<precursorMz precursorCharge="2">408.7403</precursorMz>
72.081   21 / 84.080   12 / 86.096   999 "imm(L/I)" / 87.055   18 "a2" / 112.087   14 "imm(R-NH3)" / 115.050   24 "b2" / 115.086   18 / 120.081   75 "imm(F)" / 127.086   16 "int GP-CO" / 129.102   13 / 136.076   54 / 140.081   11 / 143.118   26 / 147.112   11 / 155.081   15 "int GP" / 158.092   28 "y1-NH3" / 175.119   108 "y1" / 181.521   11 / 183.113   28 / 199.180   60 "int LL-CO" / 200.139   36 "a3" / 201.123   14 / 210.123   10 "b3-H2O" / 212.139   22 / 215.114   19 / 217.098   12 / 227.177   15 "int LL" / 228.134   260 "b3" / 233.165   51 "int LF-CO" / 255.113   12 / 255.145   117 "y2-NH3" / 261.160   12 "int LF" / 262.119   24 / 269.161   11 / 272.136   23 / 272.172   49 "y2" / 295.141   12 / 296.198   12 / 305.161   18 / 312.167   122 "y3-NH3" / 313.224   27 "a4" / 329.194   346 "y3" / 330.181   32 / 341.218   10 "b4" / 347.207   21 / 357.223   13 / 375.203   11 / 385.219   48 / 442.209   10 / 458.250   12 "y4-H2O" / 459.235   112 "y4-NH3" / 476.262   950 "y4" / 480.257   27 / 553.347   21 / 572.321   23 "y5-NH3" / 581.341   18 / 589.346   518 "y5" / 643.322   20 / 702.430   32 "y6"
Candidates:
1) GGLLFGPR, 99%
Chemical formula: C38H61N11O9; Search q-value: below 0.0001; Protein match: Rhoptry protein ROP7 (ROP7, A0A125YN32); Protein's organism: Toxoplasma gondii; Order taken from the database: none

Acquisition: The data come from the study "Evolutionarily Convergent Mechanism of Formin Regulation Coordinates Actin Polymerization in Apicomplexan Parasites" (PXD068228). organism=Toxoplasma gondii ME49. Sample details: strain: ME49; extract: in-gel tryptic digest. The proteins underwent trypsin digestion. These spectra were measured on Orbitrap Eclipse.